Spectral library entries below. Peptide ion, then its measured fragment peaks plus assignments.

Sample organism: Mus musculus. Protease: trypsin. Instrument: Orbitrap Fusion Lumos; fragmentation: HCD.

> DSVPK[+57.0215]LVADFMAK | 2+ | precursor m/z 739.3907
120.082 12 Imm-F
129.104 18 y1-H2O+
130.087 6 y1-NH3+
136.077 5
141.104 5
147.115 15 y1+
169.099 4
175.073 4 a2+
186.126 10
203.069 12 b2+
218.153 18 y2+
266.155 6
283.181 21 PK[+57.0215] internal
284.128 14 b3-H2O+
349.196 8 y3+
396.267 9 PK[+57.0215]L internal
426.275 4
495.335 6 VPK[+57.0215]L internal
496.268 16 y4+
540.309 12 y9++
566.348 8
584.343 4
588.837 100 y10++
611.301 6 y5+
638.372 8 y11++
681.403 20 PK[+57.0215]LVAD internal
682.341 14 y6+
697.399 6 b6+
781.404 21 y7+
796.462 4 b7+
828.472 17
894.487 33 y8+
928.522 4
929.521 4
959.511 12
982.533 13 b9+
1030.545 12
1079.605 12 y9+
1129.601 7 b10+
1176.660 64 y10+
Est. probability: 0.90

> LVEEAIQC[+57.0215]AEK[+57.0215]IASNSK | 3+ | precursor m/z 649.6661
120.080 13
177.102 16
185.165 100 a2+
205.097 16
213.160 39 b2+
221.103 22
249.099 58
259.093 14 EE internal
320.137 77
330.131 31 EEA internal
334.141 17
405.226 24
433.222 44
506.262 30 y5+
546.302 13
582.793 16 y10++
619.346 20 y6+
637.817 16 y11-H2O++
638.311 40 y11-NH3++
646.821 20 y11++
681.405 16
703.365 25 y12++
738.884 28 y13++
751.440 27
752.425 42
753.381 19
803.407 19 y14++
804.461 17 y7+
858.923 16 y15-H2O++
864.511 23
865.496 51
866.453 26
867.928 40 y15++
933.509 15 y8+
978.610 26
1004.545 24 y9+
1049.632 25
1164.577 43 y10+
1275.610 18 y11-NH3+
1292.635 30 y11+
Est. probability: 0.90